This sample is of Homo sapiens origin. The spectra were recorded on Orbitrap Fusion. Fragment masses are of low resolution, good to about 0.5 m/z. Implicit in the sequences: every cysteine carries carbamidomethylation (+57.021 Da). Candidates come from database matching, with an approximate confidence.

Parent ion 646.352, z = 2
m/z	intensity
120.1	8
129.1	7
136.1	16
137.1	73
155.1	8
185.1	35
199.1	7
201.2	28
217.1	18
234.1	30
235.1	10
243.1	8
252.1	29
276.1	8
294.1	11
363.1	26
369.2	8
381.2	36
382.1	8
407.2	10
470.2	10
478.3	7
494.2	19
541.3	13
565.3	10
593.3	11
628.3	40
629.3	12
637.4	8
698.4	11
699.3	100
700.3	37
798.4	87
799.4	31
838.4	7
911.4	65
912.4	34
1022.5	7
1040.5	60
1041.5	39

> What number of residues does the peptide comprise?
12 residues in total.

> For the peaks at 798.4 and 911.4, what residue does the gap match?
The interval measures 113.0 and matches leucine or isoleucine (L/I), residue mass 113.1.

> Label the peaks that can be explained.
- y1, 185.1
- y4, 470.2
- y5, 541.3
- y6, 628.3
- y7, 699.3
- y8, 798.4
- y9, 911.4
- y10, 1040.5
- b2, 252.1
- b3, 381.2
- b4, 494.2
- b5, 593.3
- y10-18, 1022.5
- b2-18, 234.1
- b3-18, 363.1
- a5, 565.3
- precursor-18^2, 637.4
- b3 isotope, 382.1
- y6 isotope, 629.3
- y7 isotope, 700.3
- y8 isotope, 799.4
- y9 isotope, 912.4
- y10 isotope, 1041.5

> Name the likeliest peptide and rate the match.
DK[Label:13C(6)15N(2)]ELVASAGLDR[Label:13C(6)15N(4)]
Certainty: 0.99